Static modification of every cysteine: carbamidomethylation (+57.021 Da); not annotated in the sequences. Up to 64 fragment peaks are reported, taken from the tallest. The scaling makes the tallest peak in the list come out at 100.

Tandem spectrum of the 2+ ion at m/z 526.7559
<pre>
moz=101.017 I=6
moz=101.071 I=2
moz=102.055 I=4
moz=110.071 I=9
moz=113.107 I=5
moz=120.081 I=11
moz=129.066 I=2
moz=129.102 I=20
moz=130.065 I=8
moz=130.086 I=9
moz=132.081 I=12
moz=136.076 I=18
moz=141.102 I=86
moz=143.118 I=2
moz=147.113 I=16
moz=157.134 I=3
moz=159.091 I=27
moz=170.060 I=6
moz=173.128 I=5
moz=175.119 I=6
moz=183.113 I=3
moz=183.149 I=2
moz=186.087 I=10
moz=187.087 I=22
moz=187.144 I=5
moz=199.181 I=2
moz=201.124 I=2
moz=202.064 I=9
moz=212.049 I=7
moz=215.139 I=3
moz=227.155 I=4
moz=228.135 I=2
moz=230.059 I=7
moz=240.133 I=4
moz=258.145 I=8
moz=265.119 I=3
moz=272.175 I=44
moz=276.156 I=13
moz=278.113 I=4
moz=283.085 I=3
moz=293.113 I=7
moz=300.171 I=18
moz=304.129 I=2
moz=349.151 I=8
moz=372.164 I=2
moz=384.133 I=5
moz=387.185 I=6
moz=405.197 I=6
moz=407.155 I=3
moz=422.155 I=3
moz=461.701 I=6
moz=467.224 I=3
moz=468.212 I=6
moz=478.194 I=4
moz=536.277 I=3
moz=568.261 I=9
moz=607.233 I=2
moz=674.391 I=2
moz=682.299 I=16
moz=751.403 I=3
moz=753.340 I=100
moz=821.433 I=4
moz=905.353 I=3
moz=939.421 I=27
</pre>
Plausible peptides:
  LWANYEEK	firm, 99%
Mods: none
Elemental formula: C49H69N11O15
Precursor mass error: -0.2 ppm
Share of listed intensity explained: 59%
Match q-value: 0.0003
Source protein: Staphylococcal nuclease domain-containing protein 1 (snd1, Q7ZT42)
Residues: 660-667
Taxon: Danio rerio
Observed mass: 1051.497 Da
Order not fixed by the main ion series: none
Peak labels:
* 147.113 = y1 +K
* 276.156 = y2 +E
* 405.197 = y3 +E
* 568.261 = y4 +Y
* 682.299 = y5 +N
* 753.340 = y6 +A
* 939.421 = y7 +W
* 300.171 = b2 +LW
* 129.102 = y1-H2O
* 130.086 = y1-NH3
* 258.145 = y2-H2O
* 387.185 = y3-H2O
* 461.701 = y7-NH3 2+
* 272.175 = a2
* 186.087 = internal AN
* 265.119 = internal YE-CO
* 278.113 = internal NY
* 293.113 = internal YE
* 349.151 = internal ANY
* 372.164 = internal WAN
* 407.155 = internal NYE
* 422.155 = internal YEE
* 478.194 = internal ANYE
* 102.055 = immonium E
* 136.076 = immonium Y
* 159.091 = immonium W

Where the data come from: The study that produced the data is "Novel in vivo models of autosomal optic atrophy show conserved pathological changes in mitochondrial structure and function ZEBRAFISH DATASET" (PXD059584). The sample was obtained from Danio rerio. Recorded for this sample: material: larval heads. The protease used was trypsin. Which instrument? Q Exactive. Note that fragments of known charge are reported as if singly charged.